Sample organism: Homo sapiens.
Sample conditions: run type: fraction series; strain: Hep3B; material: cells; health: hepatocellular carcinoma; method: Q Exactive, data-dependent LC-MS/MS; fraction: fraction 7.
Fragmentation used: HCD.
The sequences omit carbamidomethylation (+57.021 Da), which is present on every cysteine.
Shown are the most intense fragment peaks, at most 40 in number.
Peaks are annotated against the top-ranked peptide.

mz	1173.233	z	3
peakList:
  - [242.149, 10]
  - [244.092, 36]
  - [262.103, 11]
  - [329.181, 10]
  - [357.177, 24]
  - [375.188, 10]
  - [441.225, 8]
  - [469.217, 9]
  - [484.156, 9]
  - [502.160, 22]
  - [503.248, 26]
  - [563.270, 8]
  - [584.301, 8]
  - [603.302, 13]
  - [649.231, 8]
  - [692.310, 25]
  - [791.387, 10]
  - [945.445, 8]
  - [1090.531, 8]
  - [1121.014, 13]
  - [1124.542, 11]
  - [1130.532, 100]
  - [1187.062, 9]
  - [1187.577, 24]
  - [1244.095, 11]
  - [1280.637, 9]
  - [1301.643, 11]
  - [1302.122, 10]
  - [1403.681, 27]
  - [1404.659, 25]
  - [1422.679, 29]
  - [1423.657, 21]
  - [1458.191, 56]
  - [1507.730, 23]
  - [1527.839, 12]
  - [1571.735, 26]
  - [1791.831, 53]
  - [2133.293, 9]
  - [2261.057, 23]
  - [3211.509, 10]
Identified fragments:
563.270  y5
692.310  y6
791.387  y7
1403.681  y12
1791.831  y15
1130.532  y19++
1187.062  y20++
1422.679  y24++
1458.191  y25++
1507.730  y26++
1571.735  y27++
262.103  b3
375.188  b4
503.248  b5
244.092  b3-H2O
357.177  b4-H2O
584.301  b6-H2O
1404.659  b25-NH3++
242.149  internal LQ
329.181  internal SLQ
469.217  internal PSFH
Peptide call: SSSLQVADQDLLPSFHPYQPLECIVEETEGK with an M+1 precursor
Probability: 90%
Elemental formula: C154H238N38O54S
Theoretical neutral mass: 3515.6766 Da
Cleavages seen: 12 of 30
Protein match: Ankyrin repeat and KH domain-containing protein 1 (ANKHD1, Q8IWZ3)
Protein's organism: Homo sapiens
Measured neutral mass: 3516.677 Da (M+1 peak)
Order not fixed by the main ion series: D8-L11, P13-H16, P17-Q19, P20-I24, E27-K31